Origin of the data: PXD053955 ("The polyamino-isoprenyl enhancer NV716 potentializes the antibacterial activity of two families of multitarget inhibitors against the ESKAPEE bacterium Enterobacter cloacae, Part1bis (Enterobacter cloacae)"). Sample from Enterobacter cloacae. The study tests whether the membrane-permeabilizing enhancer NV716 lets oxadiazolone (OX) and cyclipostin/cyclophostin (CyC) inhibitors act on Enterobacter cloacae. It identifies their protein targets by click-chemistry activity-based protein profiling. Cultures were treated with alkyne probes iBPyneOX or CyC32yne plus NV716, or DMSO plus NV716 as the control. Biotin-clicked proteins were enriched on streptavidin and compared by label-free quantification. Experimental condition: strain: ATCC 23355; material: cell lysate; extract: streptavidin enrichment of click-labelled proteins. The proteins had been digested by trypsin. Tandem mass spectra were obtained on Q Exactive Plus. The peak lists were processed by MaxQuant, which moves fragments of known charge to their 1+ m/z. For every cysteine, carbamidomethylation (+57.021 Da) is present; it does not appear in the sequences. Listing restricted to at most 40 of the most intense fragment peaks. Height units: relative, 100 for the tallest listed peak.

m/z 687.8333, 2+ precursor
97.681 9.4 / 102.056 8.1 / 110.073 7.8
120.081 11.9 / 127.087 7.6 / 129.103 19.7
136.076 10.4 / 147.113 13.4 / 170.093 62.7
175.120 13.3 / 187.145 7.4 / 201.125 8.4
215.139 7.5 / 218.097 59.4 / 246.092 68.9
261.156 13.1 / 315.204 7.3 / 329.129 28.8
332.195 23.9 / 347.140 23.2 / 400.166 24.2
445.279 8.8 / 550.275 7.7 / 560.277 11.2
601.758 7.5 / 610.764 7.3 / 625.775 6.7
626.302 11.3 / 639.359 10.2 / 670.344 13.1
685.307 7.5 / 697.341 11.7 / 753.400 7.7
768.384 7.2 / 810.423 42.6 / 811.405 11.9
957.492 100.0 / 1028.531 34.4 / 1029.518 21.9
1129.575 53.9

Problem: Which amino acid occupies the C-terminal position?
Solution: It is lysine (K).

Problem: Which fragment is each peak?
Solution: 147.113 = y1 +K, 261.156 = y2 +N, 332.195 = y3 +A, 445.279 = y4 +I, 639.359 = y6 +GH, 753.400 = y7 +N, 810.423 = y8 +G, 957.492 = y9 +F, 1028.531 = y10 +A, 1129.575 = y11 +T, 246.092 = b2 +NM, 347.140 = b3 +T, 129.103 = y1-H2O, 329.129 = b3-H2O, 400.166 = b4-H2O, 218.097 = a2, 110.073 = immonium H, 120.081 = immonium F

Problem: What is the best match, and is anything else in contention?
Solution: NMTAFGNGHIANK
Probability correct: 0.99
Other possibilities: none found